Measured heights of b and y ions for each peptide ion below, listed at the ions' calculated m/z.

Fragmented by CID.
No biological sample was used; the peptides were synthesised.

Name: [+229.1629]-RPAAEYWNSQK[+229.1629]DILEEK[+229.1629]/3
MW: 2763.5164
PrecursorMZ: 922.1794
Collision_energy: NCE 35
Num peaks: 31
376.276 20 y1
386.271 8 b1
488.282 1 y6²⁺
505.318 8 y2
609.317 1 b8²⁺
625.398 2 b4
634.361 11 y3
666.911 10 y7²⁺
716.862 2 b10²⁺
747.445 13 y4
754.441 9 b5
774.456 12 y9²⁺
831.477 9 y10²⁺
860.529 41 y5
895.491 22 b11²⁺
953.005 100 b12²⁺
975.556 9 y6
1006.049 14 y12²⁺
1009.547 7 b13²⁺
1066.089 7 b14²⁺
1103.583 6 b7
1130.610 27 b15²⁺
1190.133 61 y16²⁺
1195.131 35 b16²⁺
1217.626 7 b8
1304.658 85 b9
1332.814 2 y7
1432.717 7 b10
1460.872 1 y8
1661.947 1 y10
1848.027 1 y11

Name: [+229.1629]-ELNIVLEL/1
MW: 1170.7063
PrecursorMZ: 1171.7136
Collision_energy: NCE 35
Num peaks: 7
473.297 15 y4
586.340 33 b3
699.424 61 b4
700.424 3 y6
798.492 86 b5
911.576 73 b6
1040.619 100 b7

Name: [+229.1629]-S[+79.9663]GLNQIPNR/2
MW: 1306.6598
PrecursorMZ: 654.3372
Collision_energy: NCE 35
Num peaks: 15
289.162 4 y2
386.215 100 y3
397.169 25 b1
454.190 1 b2
499.299 25 y4
567.274 19 b3
627.357 16 y5
681.317 16 b4
741.400 26 y6
809.376 23 b5
854.484 5 y7
911.506 64 y8
922.460 94 b6
1019.512 2 b7
1133.555 7 b8

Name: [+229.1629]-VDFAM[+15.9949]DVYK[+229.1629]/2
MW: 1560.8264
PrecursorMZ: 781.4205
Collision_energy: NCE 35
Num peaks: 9
376.276 17 y1
444.266 83 b2
539.339 33 y2
591.334 17 b3
638.407 100 y3
662.371 17 b4
924.433 50 b6
1118.575 50 y7
1233.602 17 y8

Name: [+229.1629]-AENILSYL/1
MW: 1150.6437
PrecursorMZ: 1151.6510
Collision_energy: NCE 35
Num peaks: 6
430.250 16 b2
544.293 45 b3
657.377 79 b4
770.461 100 b5
857.493 89 b6
1020.556 69 b7

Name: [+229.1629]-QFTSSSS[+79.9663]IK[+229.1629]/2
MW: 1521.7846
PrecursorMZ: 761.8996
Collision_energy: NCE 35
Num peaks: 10
358.229 3 b1
376.276 7 y1
415.715 7 y5²⁺
489.360 8 y2
505.297 2 b2
606.345 8 b3
656.358 1 y3
693.377 1 b4
743.390 100 y4
867.441 1 b6

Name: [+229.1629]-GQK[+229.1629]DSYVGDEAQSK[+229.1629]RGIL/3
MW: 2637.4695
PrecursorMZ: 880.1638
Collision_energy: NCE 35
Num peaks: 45
386.758 2 b3²⁺
408.287 2 y5²⁺
415.250 2 b2
444.271 21 b4²⁺
451.803 2 y6²⁺
458.309 3 y4
487.787 4 b5²⁺
551.351 25 y8²⁺
569.319 7 b6²⁺
615.872 100 y9²⁺
618.853 6 b7²⁺
647.364 5 b8²⁺
673.385 6 y10²⁺
701.896 11 y11²⁺
704.877 18 b9²⁺
751.430 6 y12²⁺
769.399 15 b10²⁺
772.508 7 b3
804.917 10 b11²⁺
815.566 17 y5
832.962 6 y13²⁺
868.946 10 b12²⁺
887.535 33 b4
902.598 4 y6
912.462 1 b13²⁺
933.992 4 y15²⁺
974.567 2 b5
1030.657 5 y7
1091.091 2 b14²⁺
1101.694 6 y8
1112.620 6 y16²⁺
1137.630 4 b6
1169.142 2 b15²⁺
1176.650 4 y17²⁺
1197.653 1 b16²⁺
1230.737 12 y9
1236.699 5 b7
1254.195 2 b17²⁺
1345.764 2 y10
1402.785 4 y11
1408.747 30 b9
1501.854 2 y12
1537.790 4 b10
1736.885 1 b12
1751.949 4 y14

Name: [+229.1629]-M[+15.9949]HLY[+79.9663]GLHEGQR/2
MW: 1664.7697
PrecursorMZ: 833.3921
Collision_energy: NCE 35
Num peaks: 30
303.178 1 y2
313.654 35 y5²⁺
360.199 85 y3
370.196 4 y6²⁺
377.206 53 b1
398.707 1 y7²⁺
464.203 2 b5²⁺
489.242 62 y4
514.265 37 b2
520.221 14 y8²⁺
576.763 2 y9²⁺
589.275 76 b7²⁺
626.300 79 y5
627.349 51 b3
645.293 20 y10²⁺
653.796 26 b8²⁺
682.307 7 b9²⁺
739.385 50 y6
746.336 28 b10²⁺
796.406 75 y7
870.378 26 b4
927.400 10 b5
1039.436 77 y8
1040.484 83 b6
1152.520 73 y9
1177.543 42 b7
1289.579 100 y10
1306.585 74 b8
1363.607 8 b9
1491.665 35 b10

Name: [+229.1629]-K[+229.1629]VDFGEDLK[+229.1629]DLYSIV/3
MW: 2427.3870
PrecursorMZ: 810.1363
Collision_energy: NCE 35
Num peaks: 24
401.265 100 b3²⁺
474.800 7 b4²⁺
481.266 3 y4
503.310 7 b5²⁺
567.832 17 b6²⁺
587.428 7 b1
594.350 3 y5
625.345 86 b7²⁺
681.887 14 b8²⁺
686.497 7 b2
709.377 7 y6
712.398 7 y10²⁺
801.523 17 b3
860.516 17 b9²⁺
918.030 31 b10²⁺
948.592 3 b4
974.572 24 b11²⁺
1056.103 38 b12²⁺
1066.635 7 y7
1099.619 31 b13²⁺
1134.656 3 b6
1179.719 17 y8
1249.683 3 b7
1627.878 14 y12

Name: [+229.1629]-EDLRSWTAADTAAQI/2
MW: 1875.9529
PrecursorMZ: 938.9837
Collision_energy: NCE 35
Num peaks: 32
331.198 4 y3
359.213 6 b1
402.235 3 y4
474.240 50 b2
503.282 2 y5
559.296 2 b7²⁺
587.324 2 b3
594.814 7 b8²⁺
630.333 3 b9²⁺
645.826 1 y12²⁺
687.846 88 b10²⁺
689.346 7 y7
702.367 2 y13²⁺
738.370 14 b11²⁺
743.425 5 b4
759.881 6 y14²⁺
760.384 1 y8
773.889 26 b12²⁺
809.407 42 b13²⁺
830.457 2 b5
861.431 2 y9
873.436 100 b14²⁺
1016.536 3 b6
1117.584 4 b7
1188.621 3 b8
1259.658 6 b9
1290.644 1 y12
1374.685 8 b10
1403.728 24 y13
1518.755 2 y14
1546.770 4 b12
1617.807 7 b13

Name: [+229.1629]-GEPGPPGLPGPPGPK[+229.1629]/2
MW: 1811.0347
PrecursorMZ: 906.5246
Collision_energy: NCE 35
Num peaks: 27
287.192 2 b1
376.276 2 y1
416.234 28 b2
473.328 8 y2
513.287 3 b3
530.350 8 y3
570.308 10 b4
621.874 12 y11²⁺
627.403 12 y4
650.385 1 y12²⁺
667.361 3 b5
698.911 17 y13²⁺
724.456 31 y5
781.477 8 y6
821.435 17 b7
878.530 100 y7
934.520 55 b8
991.614 3 y8
1031.572 2 b9
1048.635 3 y9
1088.594 13 b10
1145.688 5 y10
1185.646 2 b11
1242.741 10 y11
1299.762 2 y12
1339.721 4 b13
1396.815 24 y13

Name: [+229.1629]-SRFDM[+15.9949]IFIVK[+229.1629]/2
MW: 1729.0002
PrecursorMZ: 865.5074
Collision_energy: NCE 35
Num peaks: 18
376.276 27 y1
473.303 4 b2
475.344 14 y2
571.797 2 b7²⁺
588.428 8 y3
620.372 3 b3
628.339 3 b8²⁺
677.873 4 b9²⁺
707.410 5 y9²⁺
735.399 100 b4
848.581 8 y5
882.434 1 b5
995.518 38 b6
1110.643 2 y7
1142.587 5 b7
1255.671 9 b8
1257.711 2 y8
1354.739 15 b9